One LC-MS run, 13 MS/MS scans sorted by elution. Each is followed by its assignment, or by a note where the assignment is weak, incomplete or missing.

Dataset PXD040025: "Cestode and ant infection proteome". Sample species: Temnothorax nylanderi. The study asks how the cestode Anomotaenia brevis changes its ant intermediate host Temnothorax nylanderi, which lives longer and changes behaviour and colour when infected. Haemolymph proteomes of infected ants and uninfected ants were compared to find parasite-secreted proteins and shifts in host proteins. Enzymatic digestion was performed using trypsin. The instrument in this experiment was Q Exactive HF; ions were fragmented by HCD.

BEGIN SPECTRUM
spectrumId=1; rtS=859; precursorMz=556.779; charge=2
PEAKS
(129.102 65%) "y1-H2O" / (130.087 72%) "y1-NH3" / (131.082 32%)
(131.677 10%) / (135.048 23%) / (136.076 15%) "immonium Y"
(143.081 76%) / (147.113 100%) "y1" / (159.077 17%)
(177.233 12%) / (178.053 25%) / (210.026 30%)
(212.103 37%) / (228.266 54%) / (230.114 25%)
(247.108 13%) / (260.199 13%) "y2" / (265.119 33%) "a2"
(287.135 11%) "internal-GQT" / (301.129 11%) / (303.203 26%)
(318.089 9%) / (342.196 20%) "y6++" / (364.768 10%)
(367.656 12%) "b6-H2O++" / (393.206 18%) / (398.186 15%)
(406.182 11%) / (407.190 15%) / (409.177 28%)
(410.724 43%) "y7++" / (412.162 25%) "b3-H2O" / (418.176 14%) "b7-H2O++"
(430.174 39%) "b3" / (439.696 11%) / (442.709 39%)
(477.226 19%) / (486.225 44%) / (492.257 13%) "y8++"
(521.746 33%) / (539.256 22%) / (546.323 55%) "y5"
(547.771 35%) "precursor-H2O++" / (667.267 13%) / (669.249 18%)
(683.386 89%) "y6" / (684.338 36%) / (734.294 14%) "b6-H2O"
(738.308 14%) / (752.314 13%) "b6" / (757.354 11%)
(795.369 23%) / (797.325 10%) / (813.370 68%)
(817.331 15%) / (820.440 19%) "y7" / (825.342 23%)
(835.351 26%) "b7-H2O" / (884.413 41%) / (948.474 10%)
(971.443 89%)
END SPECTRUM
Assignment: EYHHGQTLK, probability 99%
Formula: C49H73N15O15 | Share of listed intensity explained: 41% | Residues whose order the peaks leave open: G5-Q6
Probable second peptide in the scan: AASAEEHDGVK (2+), giving 143.081 -> b2; 230.114 -> b3; 303.203 -> y3; 813.370 -> y7; 884.413 -> y8; 971.443 -> y9

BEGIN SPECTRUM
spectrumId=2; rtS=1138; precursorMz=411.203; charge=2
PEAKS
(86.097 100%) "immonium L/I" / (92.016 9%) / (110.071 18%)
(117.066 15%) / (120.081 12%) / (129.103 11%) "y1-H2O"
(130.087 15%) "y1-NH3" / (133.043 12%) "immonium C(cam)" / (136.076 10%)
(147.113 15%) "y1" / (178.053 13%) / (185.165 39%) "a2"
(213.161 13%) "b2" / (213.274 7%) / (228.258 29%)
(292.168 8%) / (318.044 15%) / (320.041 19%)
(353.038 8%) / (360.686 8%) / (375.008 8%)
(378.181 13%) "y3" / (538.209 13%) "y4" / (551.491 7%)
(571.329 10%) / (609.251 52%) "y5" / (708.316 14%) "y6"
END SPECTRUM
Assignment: IVAC[Carbamidomethyl]C[Carbamidomethyl]AK, probability 95%
Formula: C33H60N10O10S2 | Share of listed intensity explained: 60% | Residues whose order the peaks leave open: C5-A6

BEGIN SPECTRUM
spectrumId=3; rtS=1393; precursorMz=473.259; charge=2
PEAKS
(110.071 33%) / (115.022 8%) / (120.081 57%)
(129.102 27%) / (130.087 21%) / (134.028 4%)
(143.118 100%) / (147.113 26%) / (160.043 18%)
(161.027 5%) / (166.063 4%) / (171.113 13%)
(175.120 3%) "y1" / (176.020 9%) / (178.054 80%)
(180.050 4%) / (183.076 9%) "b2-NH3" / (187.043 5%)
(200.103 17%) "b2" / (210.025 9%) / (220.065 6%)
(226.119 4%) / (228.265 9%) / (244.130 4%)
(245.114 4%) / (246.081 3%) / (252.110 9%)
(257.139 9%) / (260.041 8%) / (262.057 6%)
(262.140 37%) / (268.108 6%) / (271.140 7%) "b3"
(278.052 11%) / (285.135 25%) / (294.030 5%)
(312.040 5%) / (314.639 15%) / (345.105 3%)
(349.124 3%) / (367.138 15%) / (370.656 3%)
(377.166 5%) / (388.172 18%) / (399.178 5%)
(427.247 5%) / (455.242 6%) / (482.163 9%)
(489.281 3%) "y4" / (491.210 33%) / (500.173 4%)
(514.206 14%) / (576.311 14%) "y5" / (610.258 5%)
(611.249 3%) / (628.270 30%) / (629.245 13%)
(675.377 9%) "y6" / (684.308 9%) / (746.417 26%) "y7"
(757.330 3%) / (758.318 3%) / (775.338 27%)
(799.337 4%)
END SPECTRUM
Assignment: AQAVSVTNR, probability 80%; else another sequence or form, probability 20%
Probable second peptide in the scan: GIFHNDDK (2+), giving 147.113 -> y1; 171.113 -> b2; 262.140 -> y2; 377.166 -> y3; 455.242 -> b4; 491.210 -> y4; 628.270 -> y5; 684.308 -> b6; 775.338 -> y6; 799.337 -> b7

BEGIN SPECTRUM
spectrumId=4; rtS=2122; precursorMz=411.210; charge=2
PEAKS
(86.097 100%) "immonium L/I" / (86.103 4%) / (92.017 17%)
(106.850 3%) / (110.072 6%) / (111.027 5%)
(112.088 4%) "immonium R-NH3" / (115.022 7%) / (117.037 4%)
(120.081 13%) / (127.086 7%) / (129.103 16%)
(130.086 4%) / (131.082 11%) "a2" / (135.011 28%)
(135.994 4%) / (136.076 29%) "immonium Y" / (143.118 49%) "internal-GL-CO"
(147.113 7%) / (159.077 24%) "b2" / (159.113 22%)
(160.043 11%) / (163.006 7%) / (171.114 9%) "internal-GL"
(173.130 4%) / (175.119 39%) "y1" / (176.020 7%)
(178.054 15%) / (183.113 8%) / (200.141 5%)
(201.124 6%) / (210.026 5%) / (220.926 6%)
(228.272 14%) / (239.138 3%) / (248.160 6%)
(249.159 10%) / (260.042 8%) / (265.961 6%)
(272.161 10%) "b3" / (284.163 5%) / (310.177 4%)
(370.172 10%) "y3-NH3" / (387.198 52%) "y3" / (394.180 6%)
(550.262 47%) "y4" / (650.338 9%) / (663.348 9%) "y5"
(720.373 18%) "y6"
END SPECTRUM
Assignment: TGLYPDR, probability 85%; else another sequence or form, probability 15%
Formula: C36H56N10O12 | Share of listed intensity explained: 59% | Residues whose order the peaks leave open: P5-D6

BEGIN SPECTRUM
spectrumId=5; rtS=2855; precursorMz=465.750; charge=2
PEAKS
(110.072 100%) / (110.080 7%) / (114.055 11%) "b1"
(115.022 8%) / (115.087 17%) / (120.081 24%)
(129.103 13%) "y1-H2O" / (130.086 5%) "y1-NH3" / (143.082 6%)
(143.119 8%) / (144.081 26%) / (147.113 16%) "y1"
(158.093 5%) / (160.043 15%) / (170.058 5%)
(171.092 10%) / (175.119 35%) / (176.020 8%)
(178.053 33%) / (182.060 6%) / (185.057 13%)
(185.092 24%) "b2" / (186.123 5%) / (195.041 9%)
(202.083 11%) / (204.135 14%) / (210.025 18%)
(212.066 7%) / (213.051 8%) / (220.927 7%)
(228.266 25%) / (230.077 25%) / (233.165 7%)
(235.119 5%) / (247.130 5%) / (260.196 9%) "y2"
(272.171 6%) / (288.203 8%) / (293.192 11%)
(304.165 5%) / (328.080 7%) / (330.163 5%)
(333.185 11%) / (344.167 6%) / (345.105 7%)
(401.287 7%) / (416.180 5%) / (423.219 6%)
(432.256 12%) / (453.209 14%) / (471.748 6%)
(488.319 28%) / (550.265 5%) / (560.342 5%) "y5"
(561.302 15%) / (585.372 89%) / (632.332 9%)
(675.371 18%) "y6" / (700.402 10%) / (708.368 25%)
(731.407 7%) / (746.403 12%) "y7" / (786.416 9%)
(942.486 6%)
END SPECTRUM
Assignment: [Acetyl]-AAADNSVIK, probability 90%
Formula: C39H67N11O15 | Share of listed intensity explained: 13% | Residues whose order the peaks leave open: N5-V7

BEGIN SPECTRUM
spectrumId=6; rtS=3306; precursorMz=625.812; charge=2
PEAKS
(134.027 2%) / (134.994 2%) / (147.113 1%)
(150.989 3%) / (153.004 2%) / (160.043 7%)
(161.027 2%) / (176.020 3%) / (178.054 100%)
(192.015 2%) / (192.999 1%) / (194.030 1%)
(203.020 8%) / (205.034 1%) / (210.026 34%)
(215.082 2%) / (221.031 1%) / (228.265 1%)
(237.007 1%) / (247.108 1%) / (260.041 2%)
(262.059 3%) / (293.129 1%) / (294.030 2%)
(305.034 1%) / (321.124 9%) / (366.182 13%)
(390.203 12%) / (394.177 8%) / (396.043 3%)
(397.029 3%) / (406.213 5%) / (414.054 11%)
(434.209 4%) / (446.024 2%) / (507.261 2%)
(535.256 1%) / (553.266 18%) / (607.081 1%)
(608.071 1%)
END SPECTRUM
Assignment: HPELFPEPER, probability 50%; else another sequence or form, probability 50%

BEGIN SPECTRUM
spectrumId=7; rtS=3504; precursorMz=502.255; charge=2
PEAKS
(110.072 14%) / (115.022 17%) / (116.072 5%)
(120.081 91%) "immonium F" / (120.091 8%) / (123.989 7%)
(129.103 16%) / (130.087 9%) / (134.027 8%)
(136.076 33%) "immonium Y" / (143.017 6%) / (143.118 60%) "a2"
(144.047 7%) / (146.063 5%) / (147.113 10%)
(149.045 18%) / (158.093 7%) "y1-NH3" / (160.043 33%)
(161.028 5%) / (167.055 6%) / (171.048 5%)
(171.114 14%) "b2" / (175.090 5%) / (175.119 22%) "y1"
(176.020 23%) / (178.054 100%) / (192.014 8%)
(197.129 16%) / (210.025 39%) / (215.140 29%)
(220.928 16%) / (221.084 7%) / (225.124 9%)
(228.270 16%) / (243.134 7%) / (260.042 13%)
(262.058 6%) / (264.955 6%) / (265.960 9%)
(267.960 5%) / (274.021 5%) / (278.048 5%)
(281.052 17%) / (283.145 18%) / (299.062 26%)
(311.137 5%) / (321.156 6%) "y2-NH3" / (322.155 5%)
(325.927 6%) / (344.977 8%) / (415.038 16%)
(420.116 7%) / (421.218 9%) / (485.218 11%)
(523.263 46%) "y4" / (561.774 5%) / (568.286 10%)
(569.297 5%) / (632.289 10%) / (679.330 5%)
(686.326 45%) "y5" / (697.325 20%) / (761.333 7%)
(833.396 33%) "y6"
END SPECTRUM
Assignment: GIFYGQYR, probability 75%; else another sequence or form, probability 25%

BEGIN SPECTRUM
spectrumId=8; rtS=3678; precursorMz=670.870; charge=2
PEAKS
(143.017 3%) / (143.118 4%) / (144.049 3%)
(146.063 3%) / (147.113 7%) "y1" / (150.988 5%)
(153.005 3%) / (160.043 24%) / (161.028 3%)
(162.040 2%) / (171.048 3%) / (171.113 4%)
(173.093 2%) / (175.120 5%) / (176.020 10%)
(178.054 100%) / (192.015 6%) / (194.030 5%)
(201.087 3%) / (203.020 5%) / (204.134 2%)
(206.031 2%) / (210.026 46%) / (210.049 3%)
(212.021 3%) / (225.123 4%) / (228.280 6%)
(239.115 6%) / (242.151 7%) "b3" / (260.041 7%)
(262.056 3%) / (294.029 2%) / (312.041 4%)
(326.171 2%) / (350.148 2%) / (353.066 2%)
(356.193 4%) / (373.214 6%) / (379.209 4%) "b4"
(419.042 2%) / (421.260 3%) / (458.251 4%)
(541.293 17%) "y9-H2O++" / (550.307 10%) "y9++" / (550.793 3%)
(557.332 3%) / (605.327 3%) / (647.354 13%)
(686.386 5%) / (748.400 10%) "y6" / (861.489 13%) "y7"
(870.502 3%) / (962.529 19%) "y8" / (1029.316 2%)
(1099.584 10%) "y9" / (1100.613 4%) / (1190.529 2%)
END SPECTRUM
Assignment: AGLHTLLTNIC[Carbamidomethyl]K, probability 60%; else another sequence or form, probability 40%

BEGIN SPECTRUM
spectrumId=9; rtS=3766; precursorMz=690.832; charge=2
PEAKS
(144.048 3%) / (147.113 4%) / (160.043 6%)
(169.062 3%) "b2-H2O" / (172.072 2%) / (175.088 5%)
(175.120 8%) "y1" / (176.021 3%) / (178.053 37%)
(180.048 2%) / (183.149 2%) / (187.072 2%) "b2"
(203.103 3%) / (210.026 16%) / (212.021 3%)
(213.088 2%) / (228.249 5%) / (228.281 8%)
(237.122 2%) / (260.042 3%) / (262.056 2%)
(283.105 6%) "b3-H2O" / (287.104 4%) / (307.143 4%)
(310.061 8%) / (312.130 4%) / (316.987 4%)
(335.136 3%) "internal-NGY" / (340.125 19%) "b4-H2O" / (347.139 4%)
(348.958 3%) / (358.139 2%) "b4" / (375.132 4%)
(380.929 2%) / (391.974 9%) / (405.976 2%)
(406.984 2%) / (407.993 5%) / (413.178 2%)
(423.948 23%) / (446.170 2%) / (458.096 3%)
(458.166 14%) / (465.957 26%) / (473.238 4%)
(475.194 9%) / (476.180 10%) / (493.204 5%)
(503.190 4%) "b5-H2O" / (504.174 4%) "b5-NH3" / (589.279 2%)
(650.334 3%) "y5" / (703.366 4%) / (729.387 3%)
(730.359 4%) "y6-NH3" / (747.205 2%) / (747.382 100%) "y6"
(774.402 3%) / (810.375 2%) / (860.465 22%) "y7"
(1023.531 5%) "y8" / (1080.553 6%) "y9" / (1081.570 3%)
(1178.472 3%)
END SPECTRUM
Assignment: EGNGYIPTTC[Carbamidomethyl]LR, probability 99%
Formula: C58H93N17O20S | Share of listed intensity explained: 40% | Residues whose order the peaks leave open: E1-G2, T8-L11

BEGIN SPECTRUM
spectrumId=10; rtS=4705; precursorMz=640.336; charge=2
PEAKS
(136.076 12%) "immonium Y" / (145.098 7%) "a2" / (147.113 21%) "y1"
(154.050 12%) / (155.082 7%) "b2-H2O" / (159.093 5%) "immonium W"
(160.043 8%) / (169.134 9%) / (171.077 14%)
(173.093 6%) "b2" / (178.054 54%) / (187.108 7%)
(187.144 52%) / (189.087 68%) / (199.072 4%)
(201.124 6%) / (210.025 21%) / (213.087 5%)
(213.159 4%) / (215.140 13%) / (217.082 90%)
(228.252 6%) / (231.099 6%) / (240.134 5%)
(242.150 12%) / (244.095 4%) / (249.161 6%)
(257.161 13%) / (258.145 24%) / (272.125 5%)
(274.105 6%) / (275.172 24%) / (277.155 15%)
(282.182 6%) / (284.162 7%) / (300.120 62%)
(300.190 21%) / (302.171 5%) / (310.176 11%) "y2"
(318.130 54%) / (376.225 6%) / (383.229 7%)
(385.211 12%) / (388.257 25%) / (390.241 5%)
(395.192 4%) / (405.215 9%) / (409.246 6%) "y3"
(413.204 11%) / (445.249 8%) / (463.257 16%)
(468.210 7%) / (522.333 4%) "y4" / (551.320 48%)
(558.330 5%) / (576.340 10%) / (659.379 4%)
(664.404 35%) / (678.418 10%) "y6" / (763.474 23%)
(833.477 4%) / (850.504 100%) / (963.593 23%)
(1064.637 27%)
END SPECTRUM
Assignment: ATENWGVIVYK, probability 70%; else another sequence or form, probability 30%
Probable second peptide in the scan: SETISVIYLQK (2+), giving 217.082 -> b2; 275.172 -> y2; 318.130 -> b3; 388.257 -> y3; 551.320 -> y4; 664.404 -> y5; 763.474 -> y6; 850.504 -> y7; 963.593 -> y8; 1064.637 -> y9

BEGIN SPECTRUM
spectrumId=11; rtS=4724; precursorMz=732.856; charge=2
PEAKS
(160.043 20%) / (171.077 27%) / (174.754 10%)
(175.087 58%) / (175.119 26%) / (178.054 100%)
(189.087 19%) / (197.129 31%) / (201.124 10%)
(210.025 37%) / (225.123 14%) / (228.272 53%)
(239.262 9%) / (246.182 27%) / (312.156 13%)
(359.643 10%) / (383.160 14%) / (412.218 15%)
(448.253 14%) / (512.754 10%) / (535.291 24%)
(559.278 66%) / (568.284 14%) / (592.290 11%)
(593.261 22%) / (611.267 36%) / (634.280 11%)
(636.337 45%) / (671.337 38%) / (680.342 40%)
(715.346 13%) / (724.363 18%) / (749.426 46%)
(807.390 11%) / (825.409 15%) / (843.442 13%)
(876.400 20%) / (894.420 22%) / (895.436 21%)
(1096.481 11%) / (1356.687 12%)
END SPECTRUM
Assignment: unassigned

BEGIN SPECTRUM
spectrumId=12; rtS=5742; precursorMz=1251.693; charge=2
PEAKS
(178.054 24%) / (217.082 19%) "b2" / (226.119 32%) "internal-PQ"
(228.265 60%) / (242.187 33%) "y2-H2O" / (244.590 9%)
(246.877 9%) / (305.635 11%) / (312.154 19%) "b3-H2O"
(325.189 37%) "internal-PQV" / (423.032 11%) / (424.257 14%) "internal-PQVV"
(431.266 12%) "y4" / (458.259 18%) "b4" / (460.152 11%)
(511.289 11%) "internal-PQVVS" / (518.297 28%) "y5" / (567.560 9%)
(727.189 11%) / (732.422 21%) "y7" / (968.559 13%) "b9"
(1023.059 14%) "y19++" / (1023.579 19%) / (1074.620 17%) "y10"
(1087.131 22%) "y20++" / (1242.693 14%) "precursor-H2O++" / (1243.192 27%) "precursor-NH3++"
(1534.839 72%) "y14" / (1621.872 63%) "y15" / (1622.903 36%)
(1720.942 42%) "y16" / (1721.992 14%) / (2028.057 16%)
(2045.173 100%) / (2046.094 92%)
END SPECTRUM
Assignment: ESLKPQVVSPYTVTQLTLSGNLK, probability 90%
Formula: C112H188N28O36 | Share of listed intensity explained: 55% | Residues whose order the peaks leave open: E1-S2, P5-V7, P10-V13, T14-L16, T17-L18, G20-K23

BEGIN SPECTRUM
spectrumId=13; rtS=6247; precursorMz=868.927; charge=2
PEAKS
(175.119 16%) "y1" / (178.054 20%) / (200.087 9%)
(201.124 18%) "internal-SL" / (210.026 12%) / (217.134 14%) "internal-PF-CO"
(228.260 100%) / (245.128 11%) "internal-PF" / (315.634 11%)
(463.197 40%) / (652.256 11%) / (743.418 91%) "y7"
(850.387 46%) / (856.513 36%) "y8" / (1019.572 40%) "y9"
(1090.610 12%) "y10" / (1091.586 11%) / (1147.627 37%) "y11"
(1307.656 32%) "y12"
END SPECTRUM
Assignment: DSLNC[Carbamidomethyl]GAYLPFGLGPR, probability 90%
Formula: C77H117N21O23S | Share of listed intensity explained: 54% | Residues whose order the peaks leave open: D1-N4, P10-P15